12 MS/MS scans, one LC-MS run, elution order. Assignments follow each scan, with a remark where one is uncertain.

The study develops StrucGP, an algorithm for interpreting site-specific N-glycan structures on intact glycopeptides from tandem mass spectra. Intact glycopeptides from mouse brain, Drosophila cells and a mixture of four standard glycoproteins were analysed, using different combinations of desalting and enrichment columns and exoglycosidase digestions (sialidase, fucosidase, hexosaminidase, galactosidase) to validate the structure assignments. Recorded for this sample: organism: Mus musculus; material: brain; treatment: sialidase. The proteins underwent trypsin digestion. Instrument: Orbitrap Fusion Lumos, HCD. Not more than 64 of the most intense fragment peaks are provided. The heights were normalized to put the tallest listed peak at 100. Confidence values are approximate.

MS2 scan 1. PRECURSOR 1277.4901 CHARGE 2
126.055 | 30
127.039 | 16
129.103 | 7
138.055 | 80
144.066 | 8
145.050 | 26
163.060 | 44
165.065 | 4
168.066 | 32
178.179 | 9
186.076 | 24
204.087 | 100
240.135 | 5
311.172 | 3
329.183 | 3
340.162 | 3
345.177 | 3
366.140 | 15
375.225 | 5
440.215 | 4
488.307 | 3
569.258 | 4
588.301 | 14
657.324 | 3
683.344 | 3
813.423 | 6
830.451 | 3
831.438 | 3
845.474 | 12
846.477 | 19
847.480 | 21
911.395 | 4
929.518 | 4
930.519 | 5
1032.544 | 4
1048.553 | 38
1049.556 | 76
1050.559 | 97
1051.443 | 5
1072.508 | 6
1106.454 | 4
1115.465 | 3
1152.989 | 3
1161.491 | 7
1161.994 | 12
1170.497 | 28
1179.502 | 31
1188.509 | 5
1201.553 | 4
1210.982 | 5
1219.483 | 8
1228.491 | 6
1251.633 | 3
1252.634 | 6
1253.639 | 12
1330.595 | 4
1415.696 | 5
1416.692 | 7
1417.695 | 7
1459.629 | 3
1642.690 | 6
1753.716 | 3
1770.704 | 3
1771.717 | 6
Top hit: EKAEEEGGS(ph)EEEGSDRS(ph)PQESK (confidence 85%)
Chemical formula: C93H150N28O52P2 | Cleavages seen: 4 of 21 | Order taken from the database: E1-A3, E4-E12, G13-D15, R16-S17, P18-K22
Labelled peaks:
1170.497 → y10
588.301 → y5
129.103 → y1-H2O
1072.508 → y10-H3PO4
813.423 → y7-H3PO4
1228.491 → p-H3PO4++
240.135 → b2-H2O
440.215 → b4-H2O
1201.553 → y11-H3PO4
569.258 → b5-H2O
911.395 → y7
1330.595 → y12-H3PO4
345.177 → y3-H2O
329.183 → b3
657.324 → y6-H3PO4
311.172 → b3-H2O
1459.629 → y13-H3PO4

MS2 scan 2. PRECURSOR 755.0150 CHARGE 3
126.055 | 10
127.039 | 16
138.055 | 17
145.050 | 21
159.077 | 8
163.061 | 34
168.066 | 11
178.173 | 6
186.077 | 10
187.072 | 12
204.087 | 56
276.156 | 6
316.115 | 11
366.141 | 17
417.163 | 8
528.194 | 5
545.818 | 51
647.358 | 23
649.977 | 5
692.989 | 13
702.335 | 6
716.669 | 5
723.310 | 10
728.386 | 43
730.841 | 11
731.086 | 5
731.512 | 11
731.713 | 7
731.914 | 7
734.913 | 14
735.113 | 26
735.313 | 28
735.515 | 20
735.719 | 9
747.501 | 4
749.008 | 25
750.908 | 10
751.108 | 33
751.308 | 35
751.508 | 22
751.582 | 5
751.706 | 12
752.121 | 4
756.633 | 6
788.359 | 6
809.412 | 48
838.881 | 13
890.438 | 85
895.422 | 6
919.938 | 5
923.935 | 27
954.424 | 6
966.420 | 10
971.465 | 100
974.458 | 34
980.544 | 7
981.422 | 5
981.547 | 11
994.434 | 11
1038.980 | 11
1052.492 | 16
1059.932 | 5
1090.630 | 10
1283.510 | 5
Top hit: NQIHEADTTEDQSGATFDKR (confidence 55%)
Labelled peaks:
735.313 → b13++
749.008 → p-H2O+++
954.424 → y17++

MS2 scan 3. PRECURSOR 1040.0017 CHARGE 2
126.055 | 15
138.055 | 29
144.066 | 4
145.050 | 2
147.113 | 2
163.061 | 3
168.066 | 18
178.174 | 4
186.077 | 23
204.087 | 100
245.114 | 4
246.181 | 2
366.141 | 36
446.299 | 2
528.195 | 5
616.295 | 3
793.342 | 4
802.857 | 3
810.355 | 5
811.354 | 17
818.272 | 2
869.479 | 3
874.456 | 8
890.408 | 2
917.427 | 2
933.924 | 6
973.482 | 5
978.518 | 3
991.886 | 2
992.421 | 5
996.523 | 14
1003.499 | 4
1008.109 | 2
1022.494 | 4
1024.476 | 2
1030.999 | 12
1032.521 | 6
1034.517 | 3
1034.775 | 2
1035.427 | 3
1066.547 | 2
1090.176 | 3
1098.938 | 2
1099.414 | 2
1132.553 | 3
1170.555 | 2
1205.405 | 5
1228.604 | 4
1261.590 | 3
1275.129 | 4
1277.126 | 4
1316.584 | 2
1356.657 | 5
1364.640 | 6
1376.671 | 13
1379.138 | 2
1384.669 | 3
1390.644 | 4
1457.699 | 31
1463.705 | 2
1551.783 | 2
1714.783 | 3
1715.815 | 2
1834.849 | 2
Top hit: IVSSNDVGHDEYSTQ(deam)SLVK (confidence 85%)
Chemical formula: C88H139N23O35 | Cleavages seen: 10 of 18 | Order taken from the database: I1-V2, S4-D6, G8-H9, E11-Y12, S13-Q15, S16-L17
Labelled peaks:
1030.999 → p-H2O++
1364.640 → y12
933.924 → y17++
616.295 → b6
1316.584 → b12
1024.476 → b10
1463.705 → y13
147.113 → y1
246.181 → y2
890.408 → y16++
446.299 → y4
1170.555 → y10

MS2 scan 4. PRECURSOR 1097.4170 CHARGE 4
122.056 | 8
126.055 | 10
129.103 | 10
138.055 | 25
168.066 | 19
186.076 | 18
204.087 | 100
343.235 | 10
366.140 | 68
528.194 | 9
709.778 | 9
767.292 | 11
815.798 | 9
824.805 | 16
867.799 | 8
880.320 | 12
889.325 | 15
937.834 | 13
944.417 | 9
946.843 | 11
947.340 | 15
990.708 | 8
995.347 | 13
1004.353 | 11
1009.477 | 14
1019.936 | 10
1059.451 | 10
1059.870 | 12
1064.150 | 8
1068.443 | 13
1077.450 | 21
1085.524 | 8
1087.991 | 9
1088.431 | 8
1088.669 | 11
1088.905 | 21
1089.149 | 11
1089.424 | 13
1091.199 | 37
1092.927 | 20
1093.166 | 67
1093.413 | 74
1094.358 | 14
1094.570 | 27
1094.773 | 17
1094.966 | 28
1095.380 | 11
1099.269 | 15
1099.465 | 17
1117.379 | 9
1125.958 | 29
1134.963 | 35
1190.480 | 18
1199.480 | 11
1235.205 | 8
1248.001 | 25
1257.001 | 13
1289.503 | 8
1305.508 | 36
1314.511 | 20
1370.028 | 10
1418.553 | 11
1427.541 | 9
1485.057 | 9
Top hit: unassigned

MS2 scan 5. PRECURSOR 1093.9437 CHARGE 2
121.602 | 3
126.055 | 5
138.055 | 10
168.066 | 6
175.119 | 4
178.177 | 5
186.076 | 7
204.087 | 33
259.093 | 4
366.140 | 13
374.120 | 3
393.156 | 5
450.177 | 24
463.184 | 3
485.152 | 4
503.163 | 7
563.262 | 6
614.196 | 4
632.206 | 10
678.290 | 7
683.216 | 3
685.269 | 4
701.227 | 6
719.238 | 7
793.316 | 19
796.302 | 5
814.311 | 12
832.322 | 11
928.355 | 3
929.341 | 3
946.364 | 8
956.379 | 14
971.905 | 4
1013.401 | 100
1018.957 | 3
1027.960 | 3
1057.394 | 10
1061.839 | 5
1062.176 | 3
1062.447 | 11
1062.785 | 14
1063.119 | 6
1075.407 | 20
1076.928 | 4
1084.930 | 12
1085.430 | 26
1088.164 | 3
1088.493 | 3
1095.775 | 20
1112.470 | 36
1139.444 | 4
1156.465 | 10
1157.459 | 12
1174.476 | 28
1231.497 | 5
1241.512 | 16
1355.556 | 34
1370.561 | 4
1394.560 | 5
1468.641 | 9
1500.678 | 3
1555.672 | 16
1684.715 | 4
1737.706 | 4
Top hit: no peptide assigned

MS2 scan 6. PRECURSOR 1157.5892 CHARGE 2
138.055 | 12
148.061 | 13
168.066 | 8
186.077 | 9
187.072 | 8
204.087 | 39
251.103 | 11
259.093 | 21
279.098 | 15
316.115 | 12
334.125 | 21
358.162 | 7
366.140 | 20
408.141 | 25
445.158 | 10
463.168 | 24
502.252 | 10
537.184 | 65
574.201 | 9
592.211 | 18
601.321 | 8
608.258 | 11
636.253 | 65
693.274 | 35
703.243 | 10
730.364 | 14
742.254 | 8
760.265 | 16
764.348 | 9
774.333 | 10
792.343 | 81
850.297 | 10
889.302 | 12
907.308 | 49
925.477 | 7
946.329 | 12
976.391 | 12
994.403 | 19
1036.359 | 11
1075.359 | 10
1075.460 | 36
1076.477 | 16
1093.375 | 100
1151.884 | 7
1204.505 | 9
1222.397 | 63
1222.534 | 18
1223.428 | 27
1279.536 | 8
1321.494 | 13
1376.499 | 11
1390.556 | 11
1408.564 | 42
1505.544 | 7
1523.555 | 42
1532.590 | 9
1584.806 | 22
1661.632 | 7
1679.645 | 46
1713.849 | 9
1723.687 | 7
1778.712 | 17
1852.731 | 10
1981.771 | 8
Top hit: VSDTVVEPYNATLSVHQLVEN (confidence 45%)
Labelled peaks:
1584.806 → y14
730.364 → b7
502.252 → b5
1713.849 → y15
601.321 → b6
925.477 → y8

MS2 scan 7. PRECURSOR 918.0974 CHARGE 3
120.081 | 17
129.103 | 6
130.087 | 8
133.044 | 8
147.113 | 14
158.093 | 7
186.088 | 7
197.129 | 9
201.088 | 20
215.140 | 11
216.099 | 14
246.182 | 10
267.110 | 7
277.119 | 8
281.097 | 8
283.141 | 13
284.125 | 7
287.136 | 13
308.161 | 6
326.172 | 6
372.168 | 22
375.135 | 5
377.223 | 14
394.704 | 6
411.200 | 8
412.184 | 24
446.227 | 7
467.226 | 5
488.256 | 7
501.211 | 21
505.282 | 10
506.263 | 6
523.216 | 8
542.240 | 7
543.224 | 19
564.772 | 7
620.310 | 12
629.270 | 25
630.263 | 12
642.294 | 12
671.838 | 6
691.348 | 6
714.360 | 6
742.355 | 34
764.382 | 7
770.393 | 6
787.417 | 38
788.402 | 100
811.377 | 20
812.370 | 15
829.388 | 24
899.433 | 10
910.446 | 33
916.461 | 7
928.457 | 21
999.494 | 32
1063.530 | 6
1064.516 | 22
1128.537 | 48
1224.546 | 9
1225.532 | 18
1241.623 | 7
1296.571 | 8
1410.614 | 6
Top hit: AYHEQLSVAEITN(deam)AC(cam)FEPAN(deam)QMVK (confidence 50%); or AYHEQLSVAEITN(deam)AC(cam)FEPANQ(deam)MVK (confidence 35%); or AYHEQLSVAEITNAC(cam)FEPAN(deam)QMVK via the M+1 peak (confidence 5%)
Labelled peaks (best match):
788.402 → y7
1128.537 → b10
742.355 → b6
910.446 → b8-H2O
999.494 → b9
629.270 → b5
412.184 → internal PAN(deam)Q
829.388 → b7
1064.516 → y9
372.168 → b3
501.211 → b4
928.457 → b8
811.377 → b7-H2O
201.088 → internal AE
543.224 → internal PAN(deam)QM
120.081 → immonium F
147.113 → y1
377.223 → y3
620.310 → y5
642.294 → internal PAN(deam)QMV
215.140 → internal IT
899.433 → y8-H2O
505.282 → y4
246.182 → y2
197.129 → internal IT-H2O
1224.546 → y10
130.087 → y1-NH3
133.044 → immonium C(cam)
277.119 → internal FE
564.772 → b10++
488.256 → y4-NH3
1241.623 → b11
284.125 → internal PAN(deam)
267.110 → internal HE
691.348 → y6
671.838 → b12++
1410.614 → y12
394.704 → y7++
129.103 → y1-H2O
714.360 → a6
375.135 → internal N(deam)QM

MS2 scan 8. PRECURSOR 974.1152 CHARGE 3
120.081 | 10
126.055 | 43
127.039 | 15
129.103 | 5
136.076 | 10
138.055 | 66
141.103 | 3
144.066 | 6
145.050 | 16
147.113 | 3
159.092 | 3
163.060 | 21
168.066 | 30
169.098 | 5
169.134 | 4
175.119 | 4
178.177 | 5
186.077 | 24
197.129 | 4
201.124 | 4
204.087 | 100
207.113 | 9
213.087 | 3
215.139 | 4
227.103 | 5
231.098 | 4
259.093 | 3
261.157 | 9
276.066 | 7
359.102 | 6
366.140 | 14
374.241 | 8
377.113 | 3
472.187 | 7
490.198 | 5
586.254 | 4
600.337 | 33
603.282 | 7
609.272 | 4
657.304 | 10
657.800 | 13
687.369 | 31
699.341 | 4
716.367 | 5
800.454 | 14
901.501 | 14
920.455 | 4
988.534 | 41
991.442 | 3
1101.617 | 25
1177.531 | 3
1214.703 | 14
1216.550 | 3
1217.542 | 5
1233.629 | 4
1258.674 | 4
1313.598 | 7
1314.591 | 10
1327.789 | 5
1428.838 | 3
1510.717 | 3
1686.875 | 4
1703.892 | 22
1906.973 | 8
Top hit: no confident match

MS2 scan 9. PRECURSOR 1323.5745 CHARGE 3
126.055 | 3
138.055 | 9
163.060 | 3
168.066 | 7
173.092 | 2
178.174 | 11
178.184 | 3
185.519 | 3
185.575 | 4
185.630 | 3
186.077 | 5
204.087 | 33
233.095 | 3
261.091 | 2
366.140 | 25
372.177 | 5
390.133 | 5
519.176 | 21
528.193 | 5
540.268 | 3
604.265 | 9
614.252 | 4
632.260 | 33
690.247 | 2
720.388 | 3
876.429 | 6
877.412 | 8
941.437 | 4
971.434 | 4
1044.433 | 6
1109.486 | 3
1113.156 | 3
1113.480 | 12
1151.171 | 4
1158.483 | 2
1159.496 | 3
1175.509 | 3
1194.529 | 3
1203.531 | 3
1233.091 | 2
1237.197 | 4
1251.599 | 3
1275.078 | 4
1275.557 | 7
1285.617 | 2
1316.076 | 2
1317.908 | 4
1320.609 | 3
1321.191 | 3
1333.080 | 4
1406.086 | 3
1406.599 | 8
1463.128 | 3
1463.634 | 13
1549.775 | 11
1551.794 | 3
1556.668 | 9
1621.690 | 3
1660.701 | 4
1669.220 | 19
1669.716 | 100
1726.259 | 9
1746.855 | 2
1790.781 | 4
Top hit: C(cam)VEELPEWNFDGSSTFQ(deam)SEGSN(deam)SDMYLHPVAMFR (confidence 85%)
Chemical formula: C173H246N42O60S3 | Cleavages seen: 13 of 33 | Order taken from the database: C1-V2, P6-E7, G12-S13, S14-T15, F16-Q17, S18-H28, P29-R34
Labelled peaks:
1669.716 → y29++
1463.634 → y26++
1726.259 → y30++
1556.668 → y27++
1406.599 → y25++
1275.557 → y23++
372.177 → internal EEL
1333.080 → y24++
1790.781 → y31++
1660.701 → y29-H2O++
971.434 → y17++
1237.197 → y32+++
720.388 → y6
1203.531 → y21++
1109.486 → y19++
1194.529 → y21-H2O++

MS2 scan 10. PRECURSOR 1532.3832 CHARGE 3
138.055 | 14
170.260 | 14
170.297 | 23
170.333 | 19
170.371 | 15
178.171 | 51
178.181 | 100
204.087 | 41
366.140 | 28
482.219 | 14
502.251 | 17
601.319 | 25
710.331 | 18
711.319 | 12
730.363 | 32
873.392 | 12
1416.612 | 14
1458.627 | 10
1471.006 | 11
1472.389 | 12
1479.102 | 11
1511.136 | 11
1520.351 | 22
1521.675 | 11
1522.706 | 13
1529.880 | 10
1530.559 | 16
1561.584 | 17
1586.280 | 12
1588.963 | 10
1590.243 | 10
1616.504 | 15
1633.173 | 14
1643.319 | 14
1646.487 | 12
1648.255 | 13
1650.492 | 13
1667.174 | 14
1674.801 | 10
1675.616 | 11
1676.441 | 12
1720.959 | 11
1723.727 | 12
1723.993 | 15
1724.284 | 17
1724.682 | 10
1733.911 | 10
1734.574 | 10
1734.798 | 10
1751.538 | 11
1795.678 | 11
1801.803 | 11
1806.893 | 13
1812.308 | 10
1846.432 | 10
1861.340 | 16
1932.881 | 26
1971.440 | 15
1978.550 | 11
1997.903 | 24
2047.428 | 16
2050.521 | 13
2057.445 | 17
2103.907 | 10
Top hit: VSDTVVEPYNATVSVH(ox)QLVENTDETYC(cam)IDNEALYDIC(cam)FR (confidence 25%); or VSDTVVEP(ox)YNATVSVHQLVENTDETYC(cam)IDNEALYDIC(cam)FR (confidence 10%)
These differ only in where the modification sits.
Labelled peaks (best match):
730.363 → b7
601.319 → b6
1997.903 → y33++
710.331 → y5
502.251 → b5
2057.445 → b36++
2047.428 → y34++
482.219 → y3
1648.255 → b29++
873.392 → y6

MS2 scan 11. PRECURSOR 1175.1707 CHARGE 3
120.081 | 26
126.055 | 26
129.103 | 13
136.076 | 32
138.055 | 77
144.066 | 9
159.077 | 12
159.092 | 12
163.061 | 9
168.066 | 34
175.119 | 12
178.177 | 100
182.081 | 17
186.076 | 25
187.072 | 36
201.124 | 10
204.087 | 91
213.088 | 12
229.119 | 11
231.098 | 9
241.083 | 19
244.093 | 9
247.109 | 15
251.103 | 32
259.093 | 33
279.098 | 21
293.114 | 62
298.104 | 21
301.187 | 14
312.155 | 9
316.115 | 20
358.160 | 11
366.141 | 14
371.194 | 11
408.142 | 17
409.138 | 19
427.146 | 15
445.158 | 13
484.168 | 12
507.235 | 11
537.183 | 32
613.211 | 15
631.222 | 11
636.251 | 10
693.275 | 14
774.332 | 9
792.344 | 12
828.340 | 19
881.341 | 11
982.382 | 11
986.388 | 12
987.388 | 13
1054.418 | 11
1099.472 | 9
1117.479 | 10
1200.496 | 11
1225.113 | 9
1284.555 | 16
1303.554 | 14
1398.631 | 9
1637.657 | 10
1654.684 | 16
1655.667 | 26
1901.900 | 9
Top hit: Q(deam)TFTGHESDINAIC(cam)FFPN(deam)GNAFATGSDDATC(cam)R (confidence 60%); or Q(deam)TFTGHESDINAIC(cam)FFPNGN(deam)AFATGSDDATC(cam)R (confidence 20%)
These differ only in where the modification sits.
Labelled peaks (best match):
120.081 → immonium F
1284.555 → b12-H2O
1654.684 → y16
987.388 → b9-H2O M+1
986.388 → b9-H2O
175.119 → y1
213.088 → b2-H2O
1200.496 → y11
507.235 → y4
881.341 → y8
982.382 → y9
1117.479 → b10
1637.657 → y16-NH3
231.098 → b2
1099.472 → b10-H2O
1398.631 → b13-NH3

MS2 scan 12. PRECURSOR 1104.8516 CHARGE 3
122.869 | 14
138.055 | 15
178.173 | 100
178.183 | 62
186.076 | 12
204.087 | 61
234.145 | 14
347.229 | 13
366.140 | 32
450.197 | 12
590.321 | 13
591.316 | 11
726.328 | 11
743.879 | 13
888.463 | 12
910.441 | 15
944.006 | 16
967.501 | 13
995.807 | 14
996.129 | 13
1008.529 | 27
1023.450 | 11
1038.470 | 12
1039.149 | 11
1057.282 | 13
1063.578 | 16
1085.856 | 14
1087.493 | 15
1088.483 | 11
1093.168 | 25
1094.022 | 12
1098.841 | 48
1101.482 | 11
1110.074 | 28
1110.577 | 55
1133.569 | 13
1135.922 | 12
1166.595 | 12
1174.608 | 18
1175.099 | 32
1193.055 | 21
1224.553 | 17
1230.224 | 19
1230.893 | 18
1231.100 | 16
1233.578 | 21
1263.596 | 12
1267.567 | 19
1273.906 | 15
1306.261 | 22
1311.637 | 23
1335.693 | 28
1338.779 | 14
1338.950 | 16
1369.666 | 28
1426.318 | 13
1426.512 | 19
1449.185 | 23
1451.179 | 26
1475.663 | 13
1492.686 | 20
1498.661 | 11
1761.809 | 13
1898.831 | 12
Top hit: EAESC(cam)DC(cam)LQGFQ(deam)LTHSLGGGTGSGMGTLLISK (confidence 40%); or EAESC(cam)DC(cam)LQGFQ(deam)LTHSLGGGTGSGMGTLLLSK (confidence 40%); or EAESC(cam)DC(cam)LQ(deam)GFQLTHSLGGGTGSGMGTLLISK (confidence 5%)
Labelled peaks (best match):
1110.577 → y23++
1098.841 → p-H2O+++
1335.693 → y15
1008.529 → y21++
1426.512 → b12
1174.608 → y24++
944.006 → y20++
1063.578 → y11
234.145 → y2
347.229 → y3